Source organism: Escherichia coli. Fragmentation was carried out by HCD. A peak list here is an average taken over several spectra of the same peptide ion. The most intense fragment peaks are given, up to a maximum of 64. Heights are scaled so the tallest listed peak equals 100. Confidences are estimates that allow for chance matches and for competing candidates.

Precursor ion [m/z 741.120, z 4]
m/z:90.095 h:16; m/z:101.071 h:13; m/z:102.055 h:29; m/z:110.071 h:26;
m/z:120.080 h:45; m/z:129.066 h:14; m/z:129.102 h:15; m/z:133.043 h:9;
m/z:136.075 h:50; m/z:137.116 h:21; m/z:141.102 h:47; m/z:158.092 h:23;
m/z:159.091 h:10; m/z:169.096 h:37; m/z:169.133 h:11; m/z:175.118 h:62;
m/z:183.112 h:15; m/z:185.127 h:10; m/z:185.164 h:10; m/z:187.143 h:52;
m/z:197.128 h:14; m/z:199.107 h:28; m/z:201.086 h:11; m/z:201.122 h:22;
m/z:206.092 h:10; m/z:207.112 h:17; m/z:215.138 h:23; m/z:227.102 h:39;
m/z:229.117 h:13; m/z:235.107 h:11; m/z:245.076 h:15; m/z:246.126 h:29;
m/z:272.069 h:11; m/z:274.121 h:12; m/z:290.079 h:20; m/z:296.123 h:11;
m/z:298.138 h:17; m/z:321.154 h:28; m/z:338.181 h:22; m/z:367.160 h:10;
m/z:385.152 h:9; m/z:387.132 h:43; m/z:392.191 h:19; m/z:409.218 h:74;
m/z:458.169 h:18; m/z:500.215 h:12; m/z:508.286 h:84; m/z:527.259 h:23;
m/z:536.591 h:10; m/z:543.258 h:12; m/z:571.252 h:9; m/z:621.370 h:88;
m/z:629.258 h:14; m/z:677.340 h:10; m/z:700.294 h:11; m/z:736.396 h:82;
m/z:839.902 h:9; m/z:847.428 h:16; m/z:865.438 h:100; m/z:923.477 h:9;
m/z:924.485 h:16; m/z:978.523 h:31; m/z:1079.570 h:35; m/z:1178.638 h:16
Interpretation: APEC[+57.0215]IEFANKHNM[+57.0215]ALVTIEDLVAYR
Estimated probability: 0.45
Lower-ranked matches: APEC[+57.0215]IEFANKH[+57.0215]NMALVTIEDLVAYR (confidence 0.30); APEC[+57.0215]IEFANK[+57.0215]HNMALVTIEDLVAYR (confidence 0.25)
Source protein: 3,4-dihydroxy-2-butanone 4-phosphate synthase (ribB, P0A7J0)
Location: 185-209
Organism: Escherichia coli
Annotated peaks for the first candidate:
* 865.438 = y7
* 621.370 = y5
* 508.286 = y4
* 736.396 = y6
* 409.218 = y3
* 175.118 = y1
* 187.143 = internal TI-CO
* 136.075 = immonium Y
* 141.102 = a2
* 120.080 = immonium F
* 387.132 = internal PEC[+57.0215]
* 227.102 = internal PE
* 169.096 = b2
* 1079.570 = y9
* 978.523 = y8
* 102.055 = immonium E
* 246.126 = internal C[+57.0215]I-CO
* 321.154 = y2-NH3
* 199.107 = internal PE-CO
* 110.071 = immonium H
* 158.092 = y1-NH3
* 215.138 = internal TI
* 201.122 = internal VT
* 338.181 = y2
* 290.079 = internal EC[+57.0215]
* 392.191 = y3-NH3
* 458.169 = b4
* 207.112 = internal AY-CO
* 298.138 = b3
* 1178.638 = y10
* 847.428 = y7-H2O
* 245.076 = internal ED
* 183.112 = internal VT-H2O
* 629.258 = internal PEC[+57.0215]IE
* 197.128 = internal TI-H2O
* 229.117 = internal DL
* 274.121 = internal C[+57.0215]I
* 500.215 = internal PEC[+57.0215]I
* 543.258 = a5
* 272.069 = internal EC[+57.0215]-H2O
* 700.294 = b6
* 235.107 = internal AY
* 185.127 = internal AL
* 571.252 = b5
* 133.043 = immonium C(cam)